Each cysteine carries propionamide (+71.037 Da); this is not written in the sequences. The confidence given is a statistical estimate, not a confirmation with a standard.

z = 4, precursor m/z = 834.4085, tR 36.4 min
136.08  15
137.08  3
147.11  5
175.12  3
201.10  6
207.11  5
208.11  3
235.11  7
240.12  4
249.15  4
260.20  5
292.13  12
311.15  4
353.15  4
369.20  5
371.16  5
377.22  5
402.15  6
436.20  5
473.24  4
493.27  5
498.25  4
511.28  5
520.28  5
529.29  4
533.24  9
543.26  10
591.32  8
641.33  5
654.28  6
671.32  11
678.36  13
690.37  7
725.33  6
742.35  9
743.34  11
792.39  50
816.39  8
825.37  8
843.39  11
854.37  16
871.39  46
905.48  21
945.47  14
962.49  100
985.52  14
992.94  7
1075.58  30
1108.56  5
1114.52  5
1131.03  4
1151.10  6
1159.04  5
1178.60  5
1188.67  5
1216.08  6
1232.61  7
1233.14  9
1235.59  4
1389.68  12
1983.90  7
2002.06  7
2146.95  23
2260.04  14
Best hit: QREEQAEPDGTEEADKVAYLLGLNSAEMLK
Match probability: 0.99
Modifications: none
Chemical formula: C141H228N38O53S
Calculated mass: 3333.6035 Da
Precursor mass error: +0.4 ppm
Explained intensity: 70%
Cleavages seen: 15 of 29
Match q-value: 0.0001
Order not shown by the fragments: Q1-E4, P8-A18, E27-M28
Peak assignments:
- y1, 147.11
- y2, 260.20
- y4, 520.28
- y5, 591.32
- y6, 678.36
- y7, 792.39
- y8, 905.48
- y9, 962.49
- y10, 1075.58
- y11, 1188.67
- y23 2+, 1232.61
- b4, 543.26
- b5, 671.32
- b6, 742.35
- b7, 871.39
- b7 2+, 436.20
- b18, 1983.90
- b19, 2146.95
- b20, 2260.04
- y9-NH3, 945.47
- y9-NH3 2+, 473.24
- y10-H2O 2+, 529.29
- b5-NH3, 654.28
- b6-NH3, 725.33
- b7-NH3, 854.37
- b9-H2O 2+, 533.24
- a7, 843.39
- AY-CO internal, 207.11
- AY internal, 235.11
- Y immonium, 136.08

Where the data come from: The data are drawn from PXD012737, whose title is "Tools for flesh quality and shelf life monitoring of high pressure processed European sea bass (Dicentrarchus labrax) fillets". Taxon: Dicentrarchus labrax. Recorded for this sample: run type: pooled QC. Digestion was done with trypsin. The mass spectrometer used for acquisition was TripleTOF 5600.